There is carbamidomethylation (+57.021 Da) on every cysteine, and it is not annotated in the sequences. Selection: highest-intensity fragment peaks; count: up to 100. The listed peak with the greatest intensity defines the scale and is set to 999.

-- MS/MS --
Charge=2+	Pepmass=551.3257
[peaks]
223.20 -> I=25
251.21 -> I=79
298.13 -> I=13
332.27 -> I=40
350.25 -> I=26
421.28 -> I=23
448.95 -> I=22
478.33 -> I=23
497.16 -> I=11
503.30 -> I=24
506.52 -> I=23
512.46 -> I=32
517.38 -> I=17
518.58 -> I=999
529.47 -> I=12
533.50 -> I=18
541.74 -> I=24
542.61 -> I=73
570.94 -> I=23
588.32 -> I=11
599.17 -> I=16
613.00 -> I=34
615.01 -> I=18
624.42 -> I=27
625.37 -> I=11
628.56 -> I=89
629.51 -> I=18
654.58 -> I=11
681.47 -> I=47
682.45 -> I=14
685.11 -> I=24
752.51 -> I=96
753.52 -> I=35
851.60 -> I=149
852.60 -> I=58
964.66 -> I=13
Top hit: HLVAGPPAAIR, 0.99
Modified residues: none; Molecular formula: C50H84N16O12; Error: -7.8 ppm; Matched intensity: 33%; Backbone bonds with an ion: 4 of 10; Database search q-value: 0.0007; Source protein: Uncharacterized protein (CHLRE_02g076150v5, A0A2K3E074); Residues: 31-41; Precursor neutral mass: 1100.637 Da; Order taken from the database: H1-L2, P6-R11
Matched peaks:
- 624.42: y_6
- 681.47: y_7
- 752.51: y_8
- 851.60: y_9
- 251.21: b_2
- 350.25: b_3
- 421.28: b_4
- 478.33: b_5
- 332.27: b_3-18
- 223.20: a_2
- 542.61: p-18^2
- 625.37: y_6 13C
- 682.45: y_7 13C
- 753.52: y_8 13C
- 852.60: y_9 13C

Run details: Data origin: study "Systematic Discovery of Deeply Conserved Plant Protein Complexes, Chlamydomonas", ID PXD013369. Species sampled: Chlamydomonas reinhardtii. Experimental condition: run type: fraction series; strain: UTEX 2337 (cell wall-less); material: whole cells; extract: nuclear extract (CelLytic PN kit); method: size exclusion fractionation (BioSep-SEC-s4000), Orbitrap Fusion; fraction: 34. Digestion protease: trypsin. MS2 resolution: low (0.5 m/z tolerance).